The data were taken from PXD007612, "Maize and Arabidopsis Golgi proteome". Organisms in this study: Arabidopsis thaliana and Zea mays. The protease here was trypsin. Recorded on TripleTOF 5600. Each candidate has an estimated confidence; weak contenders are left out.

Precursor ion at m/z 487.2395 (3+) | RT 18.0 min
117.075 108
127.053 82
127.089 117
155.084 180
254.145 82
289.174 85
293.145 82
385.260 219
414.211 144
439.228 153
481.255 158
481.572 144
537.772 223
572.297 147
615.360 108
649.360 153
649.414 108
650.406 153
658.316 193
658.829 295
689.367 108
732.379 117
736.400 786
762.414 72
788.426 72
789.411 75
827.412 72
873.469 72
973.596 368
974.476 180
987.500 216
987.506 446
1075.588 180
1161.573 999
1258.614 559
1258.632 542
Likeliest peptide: GSGPSSGGHSYTPIR
Assignment confidence: secure
Elemental formula: C61H94N20O22 | Error: +7.9 ppm | Matched intensity: 56% | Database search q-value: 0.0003
Matched peaks: 385.260 is y3+, 649.360 is y5+, 736.400 is y6+, 873.469 is y7+, 987.500 is y9+, 537.772 is y10++, 1161.573 is y11+, 1258.614 is y12+, 658.316 is y13++, 572.297 is y11-H2O++, 127.053 is b2-H2O+, 481.572 is p-NH3+++, 127.089 is GP-CO internal, 155.084 is GP internal, 658.829 is y13++ isotope